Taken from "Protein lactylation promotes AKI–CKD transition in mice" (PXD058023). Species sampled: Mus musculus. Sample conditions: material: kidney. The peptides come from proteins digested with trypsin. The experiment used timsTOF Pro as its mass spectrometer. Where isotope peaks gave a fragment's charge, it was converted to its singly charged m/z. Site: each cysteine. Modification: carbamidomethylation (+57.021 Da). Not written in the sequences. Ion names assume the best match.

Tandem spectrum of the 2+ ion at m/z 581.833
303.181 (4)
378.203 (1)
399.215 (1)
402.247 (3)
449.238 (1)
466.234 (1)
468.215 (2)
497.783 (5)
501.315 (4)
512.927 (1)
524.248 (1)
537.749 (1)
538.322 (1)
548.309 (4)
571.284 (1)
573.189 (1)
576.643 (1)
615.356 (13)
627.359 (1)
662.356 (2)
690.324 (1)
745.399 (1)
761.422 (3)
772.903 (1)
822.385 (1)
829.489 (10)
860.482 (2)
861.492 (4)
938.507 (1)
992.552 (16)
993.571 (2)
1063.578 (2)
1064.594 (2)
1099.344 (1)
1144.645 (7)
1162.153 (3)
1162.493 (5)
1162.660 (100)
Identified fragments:
303.181 y3
402.247 y4
501.315 y5
615.356 y6
829.489 y7
992.552 y8
1063.578 y9
548.309 b4
662.356 b5
761.422 b6
860.482 b7
1162.660 prec
449.238 int. AYK[+86.0368]
Assignment: VAYK[+86.0368]NVVGAR (confidence 90%)
PTMs: hydroxyisobutyrylation on K4
Calculated mass: 1161.6506 Da
Explained intensity: 76%
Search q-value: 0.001
Measured neutral mass: 1161.651 Da
Specificity: one end was not made by the enzyme
Order taken from the database: G8-R10